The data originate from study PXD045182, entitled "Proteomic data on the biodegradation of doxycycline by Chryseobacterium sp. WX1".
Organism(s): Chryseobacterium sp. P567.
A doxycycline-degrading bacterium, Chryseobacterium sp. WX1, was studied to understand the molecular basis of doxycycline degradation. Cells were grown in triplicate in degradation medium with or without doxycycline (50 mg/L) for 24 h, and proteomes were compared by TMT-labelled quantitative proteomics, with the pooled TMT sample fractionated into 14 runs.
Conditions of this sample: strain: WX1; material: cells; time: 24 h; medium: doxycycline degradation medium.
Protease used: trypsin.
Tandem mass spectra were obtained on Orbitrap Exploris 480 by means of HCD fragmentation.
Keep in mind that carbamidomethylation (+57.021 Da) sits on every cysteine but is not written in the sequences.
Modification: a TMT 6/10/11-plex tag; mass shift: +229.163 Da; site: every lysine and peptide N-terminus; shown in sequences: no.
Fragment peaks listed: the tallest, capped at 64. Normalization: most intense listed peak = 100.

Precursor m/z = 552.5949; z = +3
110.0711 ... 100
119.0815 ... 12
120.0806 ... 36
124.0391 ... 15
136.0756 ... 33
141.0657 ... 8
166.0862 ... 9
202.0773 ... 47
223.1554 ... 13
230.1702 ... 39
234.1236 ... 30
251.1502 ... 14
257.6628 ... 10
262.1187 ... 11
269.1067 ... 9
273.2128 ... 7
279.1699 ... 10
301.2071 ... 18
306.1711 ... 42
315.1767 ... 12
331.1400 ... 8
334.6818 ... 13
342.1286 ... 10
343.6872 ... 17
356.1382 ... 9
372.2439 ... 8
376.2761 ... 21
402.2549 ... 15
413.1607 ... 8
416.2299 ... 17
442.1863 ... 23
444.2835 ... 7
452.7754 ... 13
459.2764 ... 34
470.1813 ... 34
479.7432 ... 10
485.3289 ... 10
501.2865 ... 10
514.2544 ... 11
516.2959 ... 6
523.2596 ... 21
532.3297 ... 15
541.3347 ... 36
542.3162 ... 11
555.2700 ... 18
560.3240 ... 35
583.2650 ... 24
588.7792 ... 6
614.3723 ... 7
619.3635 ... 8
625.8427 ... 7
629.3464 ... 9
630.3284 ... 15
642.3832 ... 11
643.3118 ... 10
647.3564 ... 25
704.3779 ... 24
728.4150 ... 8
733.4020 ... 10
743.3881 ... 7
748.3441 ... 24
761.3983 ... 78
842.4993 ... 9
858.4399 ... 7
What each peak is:
* 166.0862 = y1 +F
* 279.1699 = y2 +I
* 416.2299 = y3 +H
* 748.3441 = y7
* 301.2071 = b1 +A
* 402.2549 = b2 +T
* 459.2764 = b3 +G
* 560.3240 = b4 +T
* 647.3564 = b5 +S
* 704.3779 = b6 +G
* 761.3983 = b7 +G
* 542.3162 = b4-H2O
* 629.3464 = b5-H2O
* 743.3881 = b7-H2O
* 273.2128 = a1
* 532.3297 = a4
* 619.3635 = a5
* 733.4020 = a7
* 356.1382 = internal-SMH
* 413.1607 = internal-GSMH
* 110.0711 = immonium H
* 120.0806 = immonium F
* 230.1702 = cleaved tag
Call: ATGTSGGM[Oxidation]GGSMHIF
Confidence in the match: firm, 98%
Modified residues: oxidation on M8 | Calculated monoisotopic mass: 1654.7646 Da | Matched intensity: 46% | Cleavage: one end was not made by the enzyme | Residues the ladder does not order: G9-M12